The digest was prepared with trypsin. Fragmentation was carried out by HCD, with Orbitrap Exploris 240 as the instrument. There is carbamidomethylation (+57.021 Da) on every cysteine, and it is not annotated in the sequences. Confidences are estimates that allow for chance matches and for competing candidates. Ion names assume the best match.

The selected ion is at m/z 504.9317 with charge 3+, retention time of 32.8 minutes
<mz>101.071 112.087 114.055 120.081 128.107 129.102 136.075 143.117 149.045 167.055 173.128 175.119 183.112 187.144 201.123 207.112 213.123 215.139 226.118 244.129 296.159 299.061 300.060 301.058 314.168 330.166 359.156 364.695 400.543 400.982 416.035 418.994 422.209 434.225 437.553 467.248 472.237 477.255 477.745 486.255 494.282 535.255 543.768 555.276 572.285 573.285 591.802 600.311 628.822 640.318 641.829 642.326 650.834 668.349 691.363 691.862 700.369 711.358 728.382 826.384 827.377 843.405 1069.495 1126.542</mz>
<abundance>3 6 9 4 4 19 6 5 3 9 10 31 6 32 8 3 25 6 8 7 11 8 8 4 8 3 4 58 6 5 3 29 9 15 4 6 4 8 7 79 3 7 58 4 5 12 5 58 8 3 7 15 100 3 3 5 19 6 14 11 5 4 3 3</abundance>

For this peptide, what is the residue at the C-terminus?
Arginine, written R.

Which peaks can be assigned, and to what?
175.119: y1 +R, 494.282: y3 +YR, 728.382: y5 +AY, 364.695: y5 2+, 843.405: y6 +D, 422.209: y6 2+, 486.255: y7 2+ +K, 543.768: y8 2+ +D, 600.311: y9 2+ +L, 400.543: y9 3+, 650.834: y10 2+ +T, 434.225: y10 3+, 700.369: y11 2+ +V, 467.248: y11 3+, 114.055: b1 +(+42.01)-A, 213.123: b2 +V, 314.168: b3 +T, 477.255: y3-NH3, 640.318: y4-NH3, 711.358: y5-NH3, 826.384: y6-NH3, 477.745: y7-NH3 2+, 1069.495: y8-NH3, 535.255: y8-NH3 2+, 591.802: y9-NH3 2+, 641.829: y10-H2O 2+, 642.326: y10-NH3 2+, 691.363: y11-H2O 2+, 296.159: b3-H2O, 173.128: internal VT-CO, 183.112: internal VT-H2O, 187.144: internal TL-CO, 201.123: internal VT, 215.139: internal TL, 244.129: internal DK, 330.166: internal TLD, 359.156: internal DKD, 472.237: internal LDKD, 112.087: imm. R-NH3, 136.075: imm. Y, 691.862: y11-H2O 2+ 13C

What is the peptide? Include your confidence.
(+42.01)-AVTLDKDAYYRR, probability 99%